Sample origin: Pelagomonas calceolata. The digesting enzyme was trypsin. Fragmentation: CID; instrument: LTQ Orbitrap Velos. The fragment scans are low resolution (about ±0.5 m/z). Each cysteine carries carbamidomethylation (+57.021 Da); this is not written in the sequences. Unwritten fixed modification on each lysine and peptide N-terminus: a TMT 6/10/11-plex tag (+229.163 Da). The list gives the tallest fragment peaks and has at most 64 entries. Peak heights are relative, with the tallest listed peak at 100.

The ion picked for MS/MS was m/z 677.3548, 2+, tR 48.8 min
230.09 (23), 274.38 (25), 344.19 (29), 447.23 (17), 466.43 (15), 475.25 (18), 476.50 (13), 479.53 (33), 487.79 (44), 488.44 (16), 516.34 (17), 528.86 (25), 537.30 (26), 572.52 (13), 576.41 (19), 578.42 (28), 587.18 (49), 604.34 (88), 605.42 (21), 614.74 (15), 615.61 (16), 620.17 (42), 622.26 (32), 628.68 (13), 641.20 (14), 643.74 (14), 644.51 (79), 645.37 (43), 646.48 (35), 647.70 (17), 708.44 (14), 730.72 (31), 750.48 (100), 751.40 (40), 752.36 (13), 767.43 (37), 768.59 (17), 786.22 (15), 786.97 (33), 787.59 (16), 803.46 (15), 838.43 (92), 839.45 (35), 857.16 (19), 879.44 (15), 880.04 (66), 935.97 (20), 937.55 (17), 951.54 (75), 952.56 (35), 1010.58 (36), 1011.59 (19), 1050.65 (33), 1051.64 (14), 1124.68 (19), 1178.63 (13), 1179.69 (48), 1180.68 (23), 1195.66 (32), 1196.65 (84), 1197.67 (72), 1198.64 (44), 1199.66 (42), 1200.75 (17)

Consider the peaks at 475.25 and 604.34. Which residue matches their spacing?
The spacing comes out at 129.09. That corresponds to glutamate (E), residue mass 129.04.

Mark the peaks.
ion	m/z
b1	344.19
a2	447.23
b2	475.25
y4	516.34
a3	576.41
b3	604.34
b3 isotope	605.42
y6	750.48
y6 isotope	751.40
b4	767.43
b4 isotope	768.59
b5	838.43
b5 isotope	839.45
y7	879.44
b6	951.54
b6 isotope	952.56
y8	1010.58
y8 isotope	1011.59
b7	1050.65
b7 isotope	1051.64
b8	1179.69
b8 isotope	1180.68

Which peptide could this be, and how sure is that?
NMEYAIVER (99%)

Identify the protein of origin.
Glutamate synthase (PECAL_1P08930, A0A8J2WWR8), residues 189 to 197.

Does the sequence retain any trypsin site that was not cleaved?
None.

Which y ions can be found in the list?
y4, y6, y7 and y8.